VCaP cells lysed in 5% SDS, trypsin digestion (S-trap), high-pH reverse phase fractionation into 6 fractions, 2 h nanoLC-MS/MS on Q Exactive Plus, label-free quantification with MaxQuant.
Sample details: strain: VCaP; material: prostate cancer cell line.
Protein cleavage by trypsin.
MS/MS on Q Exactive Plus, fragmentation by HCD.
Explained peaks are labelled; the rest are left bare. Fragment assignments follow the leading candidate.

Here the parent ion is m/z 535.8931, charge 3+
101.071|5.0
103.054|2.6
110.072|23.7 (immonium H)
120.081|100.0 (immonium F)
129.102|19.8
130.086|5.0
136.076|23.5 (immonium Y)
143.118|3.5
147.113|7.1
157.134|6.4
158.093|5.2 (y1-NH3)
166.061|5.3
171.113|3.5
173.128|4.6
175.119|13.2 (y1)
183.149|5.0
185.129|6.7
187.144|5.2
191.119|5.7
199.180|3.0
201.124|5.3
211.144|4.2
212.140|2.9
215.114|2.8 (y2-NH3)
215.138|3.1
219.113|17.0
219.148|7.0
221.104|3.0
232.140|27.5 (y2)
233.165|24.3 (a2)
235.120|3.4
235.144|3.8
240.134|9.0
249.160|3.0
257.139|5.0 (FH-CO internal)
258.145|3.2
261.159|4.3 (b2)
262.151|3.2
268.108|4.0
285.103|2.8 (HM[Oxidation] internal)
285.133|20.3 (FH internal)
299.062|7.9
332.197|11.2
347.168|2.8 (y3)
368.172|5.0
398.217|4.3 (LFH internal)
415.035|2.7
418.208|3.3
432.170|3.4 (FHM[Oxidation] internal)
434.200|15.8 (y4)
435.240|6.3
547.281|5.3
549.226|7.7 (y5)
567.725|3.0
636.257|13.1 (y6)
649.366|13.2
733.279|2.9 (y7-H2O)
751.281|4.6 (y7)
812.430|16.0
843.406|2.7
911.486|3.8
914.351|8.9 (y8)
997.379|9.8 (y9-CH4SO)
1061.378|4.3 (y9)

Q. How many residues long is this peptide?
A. 13 residues.

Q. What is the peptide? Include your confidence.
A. FLFHM[Oxidation]YDSDSDGR (confident)

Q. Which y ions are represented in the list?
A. y1, y2, y3, y4, y5, y6, y7, y8 and y9.